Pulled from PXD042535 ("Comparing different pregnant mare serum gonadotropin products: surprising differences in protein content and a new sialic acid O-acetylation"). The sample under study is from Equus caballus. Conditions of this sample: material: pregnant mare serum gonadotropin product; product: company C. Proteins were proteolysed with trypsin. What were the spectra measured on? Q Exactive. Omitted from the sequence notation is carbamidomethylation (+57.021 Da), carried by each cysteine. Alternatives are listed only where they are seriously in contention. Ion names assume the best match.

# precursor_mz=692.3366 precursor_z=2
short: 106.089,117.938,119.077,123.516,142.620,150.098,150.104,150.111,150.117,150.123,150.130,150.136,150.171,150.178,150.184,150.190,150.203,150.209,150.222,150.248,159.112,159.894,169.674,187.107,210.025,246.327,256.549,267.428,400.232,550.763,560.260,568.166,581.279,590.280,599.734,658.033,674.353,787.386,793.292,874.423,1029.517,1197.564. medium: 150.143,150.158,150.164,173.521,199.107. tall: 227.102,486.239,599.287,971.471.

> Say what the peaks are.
[(400.232, "y(3) +QPR"), (560.260, "y(4) +C"), (787.386, "y(6) +NL"), (874.423, "y(7) +S"), (971.471, "y(8) +P"), (486.239, "y(8)^2+"), (550.763, "y(9)^2+ +E"), (1197.564, "y(10) +P"), (599.287, "y(10)^2+"), (187.107, "b(2) +SV"), (590.280, "y(10)-18^2+"), (159.112, "a(2)"), (199.107, "internal-PE-28"), (227.102, "internal-PE")]

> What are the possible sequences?
SVPEPSNLCQPR (0.99)

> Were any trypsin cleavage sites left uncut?
Missed sites: 0.